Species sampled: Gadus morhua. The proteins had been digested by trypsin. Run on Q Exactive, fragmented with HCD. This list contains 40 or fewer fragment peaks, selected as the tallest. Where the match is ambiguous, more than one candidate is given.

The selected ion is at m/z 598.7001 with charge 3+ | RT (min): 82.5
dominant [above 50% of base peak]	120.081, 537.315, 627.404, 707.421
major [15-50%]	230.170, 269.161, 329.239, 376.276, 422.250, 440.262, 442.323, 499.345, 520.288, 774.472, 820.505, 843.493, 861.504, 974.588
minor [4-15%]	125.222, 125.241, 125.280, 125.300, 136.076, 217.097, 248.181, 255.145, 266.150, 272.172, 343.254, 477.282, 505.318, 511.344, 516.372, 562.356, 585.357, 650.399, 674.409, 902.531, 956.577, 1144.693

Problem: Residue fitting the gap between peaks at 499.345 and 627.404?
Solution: It works out to 128.059, which fits glutamine (Q) (residue mass 128.059).

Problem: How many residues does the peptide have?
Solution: Its length is 15 residues.

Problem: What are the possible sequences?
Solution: [TMT6plex]-VLGQFSLIGIPPAPR
Confidence: very high
Lower-ranked matches: none

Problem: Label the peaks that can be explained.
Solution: 120.081 F immonium, 230.170 whole tag, 255.145 y2-NH3, 266.150 int. PPA, 269.161 y5^2, 272.172 y2, 329.239 b1, 422.250 y4-H2O, 440.262 y4, 442.323 b2, 499.345 b3, 520.288 y5-NH3, 537.315 y5, 627.404 b4, 650.399 y6, 707.421 y7, 774.472 b5, 820.505 y8, 843.493 b6-H2O, 861.504 b6, 956.577 b7-H2O, 974.588 b7, 1144.693 b9

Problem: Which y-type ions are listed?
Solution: y2, y4, y5, y6, y7 and y8.